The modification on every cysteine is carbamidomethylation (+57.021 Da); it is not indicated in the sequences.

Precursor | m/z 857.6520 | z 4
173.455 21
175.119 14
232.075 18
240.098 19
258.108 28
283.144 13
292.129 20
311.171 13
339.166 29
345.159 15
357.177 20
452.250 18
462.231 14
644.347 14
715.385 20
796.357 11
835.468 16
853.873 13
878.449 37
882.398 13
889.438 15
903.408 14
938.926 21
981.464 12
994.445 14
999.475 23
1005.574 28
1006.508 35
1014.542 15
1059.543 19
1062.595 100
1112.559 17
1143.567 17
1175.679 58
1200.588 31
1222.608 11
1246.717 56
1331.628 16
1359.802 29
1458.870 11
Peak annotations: 175.119 [y1 +R], 644.347 [y5], 715.385 [y6 +A], 878.449 [y7 +Y], 1006.508 [y8 +Q], 1143.567 [y9 +H], 1200.588 [y10 +G], 1331.628 [y11 +M], 796.357 [y13²⁺ +EM], 853.873 [y14²⁺ +D], 882.398 [b9-NH3], 981.464 [b10-NH3]
Call: LNGIGNNESVLFYQATDEMMGHQYANVQQR
Estimated probability: 90%
Mods: none | Chemical formula: C146H223N43O49S2 | Calculated monoisotopic mass: 3426.5721 Da | Precursor mass error: +2.0 ppm | Backbone bonds with an ion: 10 of 29 | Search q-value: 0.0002 | Protein match: Autotransporter-associated N-terminal domain-containing protein (PSR69_02620, A0AAX3MCQ9)

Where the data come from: Sampled organism(s): Fusobacterium nucleatum subsp. nucleatum ATCC 23726. The sample: strain: ATCC 23726; material: cells; genome: NZ_CP028109.1. Peptides were generated by digestion with trypsin. Instrument: Orbitrap Fusion; fragmentation: HCD.